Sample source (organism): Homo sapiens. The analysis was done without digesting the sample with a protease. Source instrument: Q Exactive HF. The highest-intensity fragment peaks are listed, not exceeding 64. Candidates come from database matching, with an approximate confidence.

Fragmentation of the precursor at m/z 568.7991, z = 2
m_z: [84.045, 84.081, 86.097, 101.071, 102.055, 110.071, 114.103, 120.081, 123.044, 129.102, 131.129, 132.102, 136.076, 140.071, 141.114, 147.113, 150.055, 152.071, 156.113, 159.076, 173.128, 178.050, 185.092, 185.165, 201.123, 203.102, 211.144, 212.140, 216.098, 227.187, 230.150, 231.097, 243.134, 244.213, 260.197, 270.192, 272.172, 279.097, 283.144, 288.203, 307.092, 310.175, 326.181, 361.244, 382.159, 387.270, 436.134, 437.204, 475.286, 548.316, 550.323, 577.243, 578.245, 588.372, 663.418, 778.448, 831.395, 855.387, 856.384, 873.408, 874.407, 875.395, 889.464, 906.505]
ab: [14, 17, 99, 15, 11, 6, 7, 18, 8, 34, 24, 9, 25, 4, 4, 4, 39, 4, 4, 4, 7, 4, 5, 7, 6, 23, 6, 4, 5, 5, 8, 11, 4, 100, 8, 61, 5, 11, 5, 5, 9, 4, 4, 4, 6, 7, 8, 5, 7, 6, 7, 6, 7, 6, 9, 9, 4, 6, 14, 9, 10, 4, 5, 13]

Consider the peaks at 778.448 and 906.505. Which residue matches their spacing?
Subtraction gives 128.057, which matches the residue mass of glutamine (Q) (128.059).

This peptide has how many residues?
Residue count: 9.

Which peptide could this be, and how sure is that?
  TEQDLYVRL: 99%

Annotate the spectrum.
ion	m/z
imm L/I	86.097
y2-H2O	270.192
imm Y	136.076
a2	203.102
imm Q	101.071
imm E-H2O	84.045
y7	906.505
imm E	102.055
b2	231.097
y5	663.418
y6	778.448
y1	132.102
y3	387.270
y2	288.203
b7-H2O	831.395